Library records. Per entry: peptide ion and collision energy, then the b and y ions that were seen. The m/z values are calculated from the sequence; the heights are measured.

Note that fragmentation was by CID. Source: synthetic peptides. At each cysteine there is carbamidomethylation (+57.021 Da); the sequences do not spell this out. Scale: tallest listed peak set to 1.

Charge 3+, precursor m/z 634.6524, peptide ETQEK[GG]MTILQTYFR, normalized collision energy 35
1188.593,0.03 <b9>;
1172.613,0.01 <y9>;
1075.509,0.10 <b8>;
1041.573,0.10 <y8>;
962.425,0.05 <b7>;
940.525,0.09 <y7>;
886.954,0.07 <y13(2+)>;
864.419,0.15 <b13(2+)>;
861.377,0.05 <b6>;
836.430,0.11 <y12(2+)>;
827.441,0.59 <y6>;
790.885,0.13 <b12(2+)>;
772.401,0.17 <y11(2+)>;
730.337,0.07 <b5>;
714.357,0.80 <y5>;
709.353,0.21 <b11(2+)>;
707.879,0.14 <y10(2+)>;
658.829,0.18 <b10(2+)>;
594.800,0.37 <b9(2+)>;
586.810,0.36 <y9(2+)>;
586.298,1.00 <y4>;
538.258,0.27 <b8(2+)>;
521.290,0.28 <y8(2+)>;
488.199,0.09 <b4>;
485.251,0.50 <y3>;
481.716,0.05 <b7(2+)>;
470.766,0.20 <y7(2+)>;
431.192,0.02 <b6(2+)>;
414.224,0.23 <y6(2+)>;
359.156,0.04 <b3>;
357.682,0.08 <y5(2+)>;
322.187,0.23 <y2>;
293.653,0.02 <y4(2+)>;
243.129,0.16 <y3(2+)>;
231.098,0.02 <b2>

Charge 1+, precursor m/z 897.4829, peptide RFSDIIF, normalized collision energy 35
732.404,0.30 <b6>;
619.320,0.19 <b5>;
507.281,0.02 <y4>;
506.236,1.00 <b4>;
392.254,0.02 <y3>;
391.209,0.03 <b3>;
304.177,0.02 <b2>

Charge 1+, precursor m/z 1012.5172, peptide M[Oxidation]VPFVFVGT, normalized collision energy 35
893.459,0.38 <b8>;
865.482,0.05 <y8>;
836.438,1.00 <b7>;
766.413,0.61 <y7>;
737.369,0.48 <b6>;
590.301,0.45 <b5>;
522.292,0.01 <y5>;
491.232,0.15 <b4>;
344.164,0.05 <b3>

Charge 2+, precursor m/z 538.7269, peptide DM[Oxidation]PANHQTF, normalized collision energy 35
911.368,0.05 <b8>;
814.384,1.00 <y7>;
810.320,0.06 <b7>;
717.331,0.02 <y6>;
682.261,0.02 <b6>;
646.294,0.07 <y5>;
532.251,0.02 <y4>;
481.213,0.04 <y8(2+)>;
456.187,0.37 <b8(2+)>;
431.159,0.05 <b4>;
407.696,0.17 <y7(2+)>;
395.193,0.01 <y3>;
267.134,0.04 <y2>;
263.070,0.34 <b2>;
166.086,0.03 <y1>

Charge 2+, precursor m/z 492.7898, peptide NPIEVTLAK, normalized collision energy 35
870.529,0.02 <y8>;
838.467,0.03 <b8>;
773.477,0.29 <y7>;
767.430,0.02 <b7>;
660.393,0.59 <y6>;
654.346,0.02 <b6>;
553.298,0.04 <b5>;
531.350,0.26 <y5>;
454.230,0.10 <b4>;
435.768,1.00 <y8(2+)>;
432.282,0.34 <y4>;
387.242,0.31 <y7(2+)>;
331.234,0.07 <y3>;
325.187,0.23 <b3>;
266.179,0.02 <y5(2+)>;
218.150,0.04 <y2>;
212.103,0.09 <b2>;
147.113,0.03 <y1>

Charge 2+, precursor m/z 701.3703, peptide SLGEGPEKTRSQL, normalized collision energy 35
1201.617,0.16 <y11>;
1144.596,0.04 <y10>;
1142.580,0.02 <b11>;
1055.548,0.07 <b10>;
1015.553,0.59 <y9>;
958.532,0.37 <y8>;
899.447,0.12 <b9>;
861.479,0.05 <y7>;
798.399,0.07 <b8>;
732.436,0.46 <y6>;
670.304,0.59 <b7>;
657.854,0.13 <y12(2+)>;
635.823,0.61 <b12(2+)>;
604.341,0.48 <y5>;
601.312,1.00 <y11(2+)>;
572.801,0.17 <y10(2+)>;
571.794,0.14 <b11(2+)>;
541.262,0.05 <b6>;
528.278,0.25 <b10(2+)>;
508.280,0.83 <y9(2+)>;
503.294,0.24 <y4>;
479.769,0.09 <y8(2+)>;
431.243,0.02 <y7(2+)>;
399.703,0.08 <b8(2+)>;
387.187,0.11 <b4>;
366.722,0.05 <y6(2+)>;
347.193,0.03 <y3>;
260.160,0.02 <y2>;
258.145,0.34 <b3>;
201.123,0.04 <b2>

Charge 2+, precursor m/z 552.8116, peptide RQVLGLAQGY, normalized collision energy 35
923.542,0.19 <b9>;
866.521,0.83 <b8>;
820.456,0.04 <y8>;
738.462,0.66 <b7>;
721.388,0.28 <y7>;
667.425,1.00 <b6>;
608.304,0.25 <y6>;
497.319,0.40 <b4>;
462.275,0.65 <b9(2+)>;
438.198,0.45 <y4>;
433.764,0.19 <b8(2+)>;
384.235,0.23 <b3>;
369.735,0.25 <b7(2+)>;
367.161,0.27 <y3>;
334.216,0.02 <b6(2+)>;
285.167,0.04 <b2>;
239.103,0.33 <y2>;
182.081,0.11 <y1>

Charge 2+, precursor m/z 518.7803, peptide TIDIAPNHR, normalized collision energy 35
862.442,0.06 <b8>;
822.422,0.95 <y7>;
725.383,0.02 <b7>;
707.395,0.32 <y6>;
611.340,0.02 <b6>;
594.311,1.00 <y5>;
523.274,0.28 <y4>;
468.257,0.13 <y8(2+)>;
443.250,0.21 <b4>;
431.725,0.04 <b8(2+)>;
426.221,0.69 <y3>;
411.714,0.85 <y7(2+)>;
354.201,0.12 <y6(2+)>;
330.166,0.50 <b3>;
312.178,0.07 <y2>;
297.659,0.11 <y5(2+)>;
262.140,0.07 <y4(2+)>;
215.139,0.19 <b2>;
175.119,0.15 <y1>

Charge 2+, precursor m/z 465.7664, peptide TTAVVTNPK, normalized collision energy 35
784.420,0.10 <b8>;
728.430,1.00 <y7>;
687.367,0.05 <b7>;
657.393,0.46 <y6>;
573.324,0.12 <b6>;
558.325,0.90 <y5>;
472.277,0.07 <b5>;
459.256,0.46 <y4>;
415.243,0.05 <y8(2+)>;
373.208,0.39 <b4>;
364.719,0.07 <y7(2+)>;
358.208,0.22 <y3>;
329.200,0.05 <y6(2+)>;
279.666,0.02 <y5(2+)>;
274.140,0.15 <b3>;
244.166,0.12 <y2>;
203.103,0.34 <b2>;
147.113,0.05 <y1>

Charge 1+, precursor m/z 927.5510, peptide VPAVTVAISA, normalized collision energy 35
838.503,0.15 <b9>;
828.483,0.04 <y9>;
751.471,1.00 <b8>;
638.387,0.33 <b7>;
567.350,0.22 <b6>;
561.324,0.01 <y6>;
468.282,0.08 <b5>;
367.234,0.06 <b4>

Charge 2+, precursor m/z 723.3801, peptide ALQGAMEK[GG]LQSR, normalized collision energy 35
1271.641,0.08 <b11>;
1261.632,0.05 <y10>;
1184.609,0.31 <b10>;
1133.573,0.70 <y9>;
1076.552,0.20 <y8>;
1056.551,0.33 <b9>;
1005.515,0.71 <y7>;
943.467,0.24 <b8>;
874.474,1.00 <y6>;
745.432,0.51 <y5>;
701.329,0.25 <b7>;
687.862,0.11 <y11(2+)>;
636.324,0.02 <b11(2+)>;
631.320,0.30 <y10(2+)>;
572.286,0.18 <b6>;
567.290,0.09 <y9(2+)>;
538.779,0.07 <y8(2+)>;
503.294,0.62 <y4>;
441.246,0.11 <b5>;
390.210,0.46 <y3>;
370.208,0.05 <b4>;
313.187,0.13 <b3>;
262.151,0.22 <y2>

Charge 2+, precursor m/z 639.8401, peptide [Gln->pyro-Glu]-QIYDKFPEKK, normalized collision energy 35
1132.567,0.53 <b9>;
1054.557,0.03 <y8>;
1004.472,0.79 <b8>;
891.493,0.16 <y7>;
875.430,0.06 <b7>;
778.377,0.88 <b6>;
776.466,0.52 <y6>;
648.372,0.46 <y5>;
631.309,1.00 <b5>;
566.787,0.03 <b9(2+)>;
527.782,0.25 <y8(2+)>;
503.214,0.13 <b4>;
502.740,0.36 <b8(2+)>;
501.303,0.90 <y4>;
446.250,0.08 <y7(2+)>;
438.219,0.01 <b7(2+)>;
404.250,0.03 <y3>;
388.737,0.41 <y6(2+)>;
388.187,0.06 <b3>;
275.208,0.41 <y2>

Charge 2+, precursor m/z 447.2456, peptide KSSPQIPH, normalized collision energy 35
765.389,0.68 <y7>;
738.414,0.22 <b7>;
678.357,0.27 <y6>;
641.362,0.78 <b6>;
591.325,0.38 <y5>;
528.278,0.05 <b5>;
400.219,0.11 <b4>;
383.198,0.08 <y7(2+)>;
369.711,0.08 <b7(2+)>;
366.214,0.16 <y3>;
339.682,0.19 <y6(2+)>;
321.184,0.03 <b6(2+)>;
303.166,0.08 <b3>;
296.166,0.05 <y5(2+)>;
253.130,1.00 <y2>;
216.134,0.08 <b2>;
200.613,0.05 <b4(2+)>;
156.077,0.27 <y1>